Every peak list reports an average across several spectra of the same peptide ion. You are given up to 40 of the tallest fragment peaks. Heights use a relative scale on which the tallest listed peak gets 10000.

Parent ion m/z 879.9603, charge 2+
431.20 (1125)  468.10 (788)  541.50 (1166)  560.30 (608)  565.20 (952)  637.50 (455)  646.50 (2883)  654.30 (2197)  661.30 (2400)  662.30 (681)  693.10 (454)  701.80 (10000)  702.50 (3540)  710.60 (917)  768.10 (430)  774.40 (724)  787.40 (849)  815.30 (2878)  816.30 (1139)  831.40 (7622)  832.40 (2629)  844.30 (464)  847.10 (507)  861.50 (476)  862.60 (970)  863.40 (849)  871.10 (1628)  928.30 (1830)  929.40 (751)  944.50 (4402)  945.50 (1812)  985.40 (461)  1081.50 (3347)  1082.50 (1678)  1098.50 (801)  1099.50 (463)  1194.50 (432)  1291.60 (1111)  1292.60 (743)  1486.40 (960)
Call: Q[Gln->pyro-Glu]IDQPLHLGITEAGGAR [99%]
PTMs: cyclisation to pyroglutamate on Q1 | Monoisotopic mass: 1757.9060 Da | Bonds covered: 11 of 16 | From protein: 4-hydroxy-3-methylbut-2-en-1-yl diphosphate synthase (flavodoxin) (ispG, P62620) | Position in protein: 198-214 | Order not fixed by the main ion series: Q1-I2, A13-R17
Identified fragments:
431.20,y5
560.30,y6
774.40,y8
831.40,y9
944.50,y10
1081.50,y11
541.50,y11^2+
1194.50,y12
1291.60,y13
646.50,y13^2+
710.60,y14^2+
768.10,y15^2+
468.10,b4
565.20,b5
815.30,b7
928.30,b8
985.40,b9
1098.50,b10
637.50,y13-H2O^2+
787.40,a7
661.30,y7 or b6-NH3
871.10,precursor-H2O^2+
816.30,b7 13C
832.40,y9 13C
929.40,b8 13C
945.50,y10 13C
1082.50,y11 13C
1099.50,b10 13C
1292.60,y13 13C

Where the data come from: Organism: Escherichia coli. The data were collected using CID fragmentation. Fragments were measured at unit resolution, so match them within 0.5 m/z.